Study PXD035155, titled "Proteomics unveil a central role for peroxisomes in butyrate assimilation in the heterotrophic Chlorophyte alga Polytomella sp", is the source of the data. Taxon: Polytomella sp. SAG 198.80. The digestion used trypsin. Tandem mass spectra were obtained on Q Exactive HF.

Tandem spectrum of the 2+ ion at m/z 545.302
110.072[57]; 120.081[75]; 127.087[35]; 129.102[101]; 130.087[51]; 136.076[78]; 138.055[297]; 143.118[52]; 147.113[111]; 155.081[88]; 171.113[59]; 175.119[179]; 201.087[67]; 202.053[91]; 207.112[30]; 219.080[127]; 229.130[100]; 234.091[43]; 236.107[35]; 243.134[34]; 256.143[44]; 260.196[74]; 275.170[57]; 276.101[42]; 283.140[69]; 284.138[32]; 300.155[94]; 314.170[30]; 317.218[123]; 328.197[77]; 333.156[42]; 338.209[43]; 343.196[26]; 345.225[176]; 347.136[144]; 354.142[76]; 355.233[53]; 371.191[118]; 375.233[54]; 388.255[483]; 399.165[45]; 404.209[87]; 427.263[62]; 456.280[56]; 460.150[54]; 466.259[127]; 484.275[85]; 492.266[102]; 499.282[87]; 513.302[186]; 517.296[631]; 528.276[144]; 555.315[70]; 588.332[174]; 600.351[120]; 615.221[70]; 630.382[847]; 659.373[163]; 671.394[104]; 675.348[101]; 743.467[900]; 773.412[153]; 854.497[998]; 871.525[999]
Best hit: AM[Oxidation]QLLEAGLK
Estimated probability: 0.99
PTMs: oxidation on M2 | Share of listed intensity explained: 66% | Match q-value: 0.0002 | Order not fixed by the main ion series: A1-M2
Fragment matches:
110.072[57] ?; 120.081[75] ?; 127.087[35] ?; 129.102[101] y1-H2O; 130.087[51] y1-NH3; 136.076[78] ?; 138.055[297] ?; 143.118[52] internal GL-CO; 147.113[111] y1; 155.081[88] b2-CH4SO; 171.113[59] internal GL; 175.119[179] ?; 201.087[67] internal EA; 202.053[91] ?; 207.112[30] ?; 219.080[127] b2; 229.130[100] ?; 234.091[43] ?; 236.107[35] ?; 243.134[34] internal LE; 256.143[44] ?; 260.196[74] y2; 275.170[57] ?; 276.101[42] internal M[Oxidation]Q; 283.140[69] b3-CH4SO; 284.138[32] ?; 300.155[94] ?; 314.170[30] internal LEA; 317.218[123] y3; 328.197[77] ?; 333.156[42] ?; 338.209[43] ?; 343.196[26] ?; 345.225[176] ?; 347.136[144] b3; 354.142[76] ?; 355.233[53] internal QLL; 371.191[118] internal LEAG; 375.233[54] ?; 388.255[483] y4; 399.165[45] ?; 404.209[87] ?; 427.263[62] y8-H2O^2+; 456.280[56] ?; 460.150[54] ?; 466.259[127] ?; 484.275[85] internal QLLE; 492.266[102] ?; 499.282[87] ?; 513.302[186] prec-CH4SO^2+; 517.296[631] y5; 528.276[144] ?; 555.315[70] ?; 588.332[174] ?; 600.351[120] ?; 615.221[70] ?; 630.382[847] y6; 659.373[163] ?; 671.394[104] ?; 675.348[101] ?; 743.467[900] y7; 773.412[153] ?; 854.497[998] y8-NH3; 871.525[999] y8